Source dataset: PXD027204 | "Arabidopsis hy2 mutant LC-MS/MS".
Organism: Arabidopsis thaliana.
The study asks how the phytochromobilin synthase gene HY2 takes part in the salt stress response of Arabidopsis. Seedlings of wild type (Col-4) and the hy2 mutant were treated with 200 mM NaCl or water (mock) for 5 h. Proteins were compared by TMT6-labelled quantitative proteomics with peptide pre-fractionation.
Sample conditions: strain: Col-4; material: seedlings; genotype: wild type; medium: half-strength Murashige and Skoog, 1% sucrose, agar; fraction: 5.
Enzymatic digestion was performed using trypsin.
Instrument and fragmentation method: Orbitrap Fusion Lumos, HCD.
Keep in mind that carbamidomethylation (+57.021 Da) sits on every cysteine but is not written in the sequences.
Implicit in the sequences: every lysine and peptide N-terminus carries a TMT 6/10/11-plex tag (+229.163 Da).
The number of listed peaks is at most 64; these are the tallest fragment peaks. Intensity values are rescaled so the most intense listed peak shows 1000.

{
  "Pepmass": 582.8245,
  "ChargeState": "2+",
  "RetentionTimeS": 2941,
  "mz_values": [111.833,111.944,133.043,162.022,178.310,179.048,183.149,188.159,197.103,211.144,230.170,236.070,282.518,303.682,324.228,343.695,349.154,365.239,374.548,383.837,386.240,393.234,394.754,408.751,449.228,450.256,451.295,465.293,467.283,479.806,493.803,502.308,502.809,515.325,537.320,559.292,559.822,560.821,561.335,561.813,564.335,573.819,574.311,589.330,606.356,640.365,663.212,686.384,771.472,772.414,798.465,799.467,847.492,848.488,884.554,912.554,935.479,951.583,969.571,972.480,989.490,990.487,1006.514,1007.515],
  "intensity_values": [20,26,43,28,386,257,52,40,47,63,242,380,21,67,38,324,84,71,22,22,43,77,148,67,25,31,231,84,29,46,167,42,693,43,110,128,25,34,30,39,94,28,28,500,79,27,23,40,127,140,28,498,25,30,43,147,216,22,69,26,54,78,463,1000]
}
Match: YGRPLLGC
Probability correct: 0.99
Modifications: only the fixed ones | Monoisotopic mass: 1163.6324 Da | Precursor mass error: +1.8 ppm | Intensity explained: 43% | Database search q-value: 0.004 | Measured neutral mass: 1163.634 Da | Order taken from the database: P4-L5
Peak labels:
mz,ion
133.04,C(cam) immonium
179.05,y1
230.17,whole tag
236.07,y2
324.23,int PLL
343.70,b4-17^2
349.15,y3
365.24,a1
393.23,b1
408.75,b5^2
450.26,b2
465.29,b6^2
493.80,b7^2
559.29,y5
573.82,precursor-18^2
574.31,precursor-17^2
589.33,b3-17
606.36,b3
686.38,b4-17
772.41,y7
799.47,b5-17
912.55,b6-17
969.57,b7-17